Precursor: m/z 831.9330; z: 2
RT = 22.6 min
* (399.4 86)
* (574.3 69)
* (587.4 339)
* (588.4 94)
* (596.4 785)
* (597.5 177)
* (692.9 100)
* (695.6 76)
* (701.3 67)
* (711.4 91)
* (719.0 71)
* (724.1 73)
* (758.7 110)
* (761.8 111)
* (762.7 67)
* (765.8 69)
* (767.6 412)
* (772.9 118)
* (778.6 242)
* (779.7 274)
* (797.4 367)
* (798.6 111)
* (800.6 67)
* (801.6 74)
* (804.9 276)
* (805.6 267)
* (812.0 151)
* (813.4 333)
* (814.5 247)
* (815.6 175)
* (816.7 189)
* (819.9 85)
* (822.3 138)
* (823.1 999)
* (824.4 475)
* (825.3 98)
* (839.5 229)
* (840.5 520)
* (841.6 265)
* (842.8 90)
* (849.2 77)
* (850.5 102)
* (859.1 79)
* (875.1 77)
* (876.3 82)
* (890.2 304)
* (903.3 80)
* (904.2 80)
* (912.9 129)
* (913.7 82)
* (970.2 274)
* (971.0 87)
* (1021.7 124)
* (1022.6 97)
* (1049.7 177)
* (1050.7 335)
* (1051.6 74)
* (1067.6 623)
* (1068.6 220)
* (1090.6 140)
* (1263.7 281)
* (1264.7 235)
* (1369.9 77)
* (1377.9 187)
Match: ERPEIVDLDGHQVR (prob. 0.50); or ERPELVDLDGHQVR (prob. 0.50)
Identified fragments, assuming the first: 596.4 -> y5 | 711.4 -> y6 | 1377.9 -> y12 | 767.6 -> y13++ | 839.5 -> b7 | 1067.6 -> b9 | 695.6 -> b12++ | 1263.7 -> y11-NH3 | 823.1 -> precursor-H2O++ | 597.5 -> y5 iso1 | 1068.6 -> b9 iso1 | 1264.7 -> y11-NH3 iso1

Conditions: Sampled organism(s): Eubacterium limosum. Anaerobic cultures harvested at OD600 0.45; cryogrinding, RIPA and urea/thiourea lysis, TCA precipitation, trypsin digestion; 2D LC (high-pH C18, 8 fractions, then low-pH C18) on Orbitrap Fusion with CID/ETD ion-trap MS2. Proteins were proteolysed with trypsin. Measured on Orbitrap Fusion. Fragment tolerance: 0.5 m/z.